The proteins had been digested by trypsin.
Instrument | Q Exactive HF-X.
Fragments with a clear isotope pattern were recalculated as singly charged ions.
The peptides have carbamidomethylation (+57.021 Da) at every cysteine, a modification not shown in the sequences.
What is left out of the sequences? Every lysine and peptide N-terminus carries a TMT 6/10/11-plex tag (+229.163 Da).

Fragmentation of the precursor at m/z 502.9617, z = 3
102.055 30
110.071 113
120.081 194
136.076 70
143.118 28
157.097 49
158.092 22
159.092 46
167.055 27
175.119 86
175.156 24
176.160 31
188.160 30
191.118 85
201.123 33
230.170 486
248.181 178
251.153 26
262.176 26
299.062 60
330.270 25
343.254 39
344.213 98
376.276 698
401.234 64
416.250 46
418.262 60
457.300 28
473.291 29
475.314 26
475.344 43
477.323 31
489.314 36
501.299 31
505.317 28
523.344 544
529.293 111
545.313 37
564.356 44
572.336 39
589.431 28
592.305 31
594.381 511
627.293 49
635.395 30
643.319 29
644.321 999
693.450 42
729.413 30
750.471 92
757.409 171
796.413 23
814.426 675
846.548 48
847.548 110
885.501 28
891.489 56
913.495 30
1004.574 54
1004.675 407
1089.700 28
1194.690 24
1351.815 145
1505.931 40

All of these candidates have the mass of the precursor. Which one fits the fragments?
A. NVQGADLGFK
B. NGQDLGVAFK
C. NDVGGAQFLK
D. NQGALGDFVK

Which one? B, NGQDLGVAFK. How many b and y ions does each candidate match? 6 for A, 13 for B, 3 for C and 4 for D.

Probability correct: 99%
Fragment matches:
ion	m/z
imm F	120.081
int. GV	157.097
tag ion	230.170
y2^2+	262.176
b1	344.213
y1	376.276
b2	401.234
a3	501.299
y2	523.344
b3	529.293
y8-17^2+	545.313
y3	594.381
b4-17	627.293
b4	644.321
y4	693.450
a5	729.413
y5	750.471
b5	757.409
b6-18	796.413
b6	814.426
a7	885.501
b7	913.495